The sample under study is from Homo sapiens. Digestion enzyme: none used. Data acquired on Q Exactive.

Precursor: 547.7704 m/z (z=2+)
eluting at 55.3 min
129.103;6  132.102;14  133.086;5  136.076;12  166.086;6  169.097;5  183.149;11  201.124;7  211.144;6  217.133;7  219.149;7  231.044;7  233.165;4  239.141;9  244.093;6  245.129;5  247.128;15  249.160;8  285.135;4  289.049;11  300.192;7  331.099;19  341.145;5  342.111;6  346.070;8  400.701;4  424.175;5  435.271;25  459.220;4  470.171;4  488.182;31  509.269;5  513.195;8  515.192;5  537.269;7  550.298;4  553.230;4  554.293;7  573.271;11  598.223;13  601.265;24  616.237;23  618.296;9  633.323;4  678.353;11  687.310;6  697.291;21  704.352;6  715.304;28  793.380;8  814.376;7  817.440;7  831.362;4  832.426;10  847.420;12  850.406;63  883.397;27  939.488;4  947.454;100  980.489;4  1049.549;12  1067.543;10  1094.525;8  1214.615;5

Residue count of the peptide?
9 residues.

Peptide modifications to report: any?
No, none.

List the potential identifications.
FPGDQDLRF, firm

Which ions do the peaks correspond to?
y1 at 166.086 | a2 at 217.133 | b2 at 245.129 | y3 at 435.271 | int(PGDQD) at 513.195 | y4 at 550.298 | y5 at 678.353 | y6 at 793.380 | y7 at 850.406 | y8 at 947.454 | precursor at 1094.525

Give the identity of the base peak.
m/z 947.454 is assigned as y8, that is, the last 8 residues (PGDQDLRF), charge 1+.

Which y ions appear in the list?
y1, y3, y4, y5, y6, y7 and y8.

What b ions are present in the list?
b2.